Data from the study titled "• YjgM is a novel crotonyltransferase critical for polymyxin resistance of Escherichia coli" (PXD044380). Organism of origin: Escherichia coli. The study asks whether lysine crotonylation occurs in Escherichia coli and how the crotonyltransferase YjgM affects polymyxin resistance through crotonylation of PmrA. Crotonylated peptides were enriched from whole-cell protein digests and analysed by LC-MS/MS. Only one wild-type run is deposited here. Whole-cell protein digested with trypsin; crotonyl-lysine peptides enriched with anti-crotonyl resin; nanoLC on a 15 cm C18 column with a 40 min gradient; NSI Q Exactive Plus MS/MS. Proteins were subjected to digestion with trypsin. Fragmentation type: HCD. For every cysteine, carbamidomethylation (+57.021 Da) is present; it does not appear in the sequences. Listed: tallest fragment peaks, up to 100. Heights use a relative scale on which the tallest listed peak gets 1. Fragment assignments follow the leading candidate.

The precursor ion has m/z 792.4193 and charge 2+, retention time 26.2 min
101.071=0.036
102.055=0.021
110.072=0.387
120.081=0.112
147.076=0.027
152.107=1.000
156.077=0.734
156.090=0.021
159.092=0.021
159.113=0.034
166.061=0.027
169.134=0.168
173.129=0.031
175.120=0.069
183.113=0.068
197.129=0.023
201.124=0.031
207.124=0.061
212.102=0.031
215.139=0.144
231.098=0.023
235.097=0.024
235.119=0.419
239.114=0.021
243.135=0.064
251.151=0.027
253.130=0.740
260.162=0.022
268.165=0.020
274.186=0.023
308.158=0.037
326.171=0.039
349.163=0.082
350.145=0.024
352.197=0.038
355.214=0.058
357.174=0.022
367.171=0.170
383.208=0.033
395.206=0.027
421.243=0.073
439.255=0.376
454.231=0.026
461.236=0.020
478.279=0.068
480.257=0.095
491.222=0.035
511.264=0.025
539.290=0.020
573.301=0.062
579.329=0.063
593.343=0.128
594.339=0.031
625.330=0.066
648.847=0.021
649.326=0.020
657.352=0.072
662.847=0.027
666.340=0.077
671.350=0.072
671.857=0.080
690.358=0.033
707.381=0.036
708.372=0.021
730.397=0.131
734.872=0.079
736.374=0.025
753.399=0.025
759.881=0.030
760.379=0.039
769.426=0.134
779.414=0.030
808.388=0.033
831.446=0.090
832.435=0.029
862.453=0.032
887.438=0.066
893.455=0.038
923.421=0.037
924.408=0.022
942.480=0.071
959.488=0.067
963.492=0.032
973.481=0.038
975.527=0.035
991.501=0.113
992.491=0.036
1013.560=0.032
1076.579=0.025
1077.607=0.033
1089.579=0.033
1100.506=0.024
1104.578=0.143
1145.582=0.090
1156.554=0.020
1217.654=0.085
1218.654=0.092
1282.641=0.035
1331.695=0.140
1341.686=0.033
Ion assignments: 253.130 -> y_2, 156.077 -> y_1, 235.119 -> y_2-H2O, 110.072 -> imm(H), 439.255 -> b_3, 367.171 -> y_3, 215.139 -> a_2, 1104.578 -> b_8, 1331.695 -> b_10, 730.397 -> y_6, 593.343 -> y_5, 991.501 -> b_7, 480.257 -> y_4, 1218.654 -> b_9+i, 831.446 -> y_7, 1145.582 -> y_9, 1217.654 -> b_9, 349.163 -> y_3-H2O, 671.857 -> y_10(2+)+i, 421.243 -> b_3-H2O, 671.350 -> y_10(2+), 657.352 -> b_10-H2O(2+), 942.480 -> y_8-NH3, 478.279 -> int. HLIN, 959.488 -> y_8, 625.330 -> b_4, 243.135 -> b_2, 573.301 -> y_9(2+), 355.214 -> int. K[Crotonyl]W-CO, 326.171 -> int. EK[Crotonyl], 973.481 -> b_7-H2O, 352.197 -> int. THL, 308.158 -> int. EK[Crotonyl]-H2O, 101.071 -> imm(Q), 383.208 -> int. K[Crotonyl]W, 1341.686 -> y_10, 212.102 -> int. NP, 251.151 -> int. HL, 662.847 -> y_10-NH3(2+), 736.374 -> b_5-NH3, 511.264 -> int. K[Crotonyl]WQ, 753.399 -> b_5, 1076.579 -> a_8, 350.145 -> y_3-NH3, 239.114 -> int. TH, 102.055 -> imm(E), 159.092 -> imm(W)
ID: LEK[Crotonyl]WQTHLINPH
Confidence: 90%
PTMs: crotonylation on K3
Chemical formula: C74H110N20O19
Calculated mass: 1582.8256 Da
Bond coverage: 10 of 11
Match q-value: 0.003
Organism: Escherichia coli
Measured neutral mass: 1582.824 Da
Cleavage: one end was not made by the enzyme
Residues the ladder does not order: L1-E2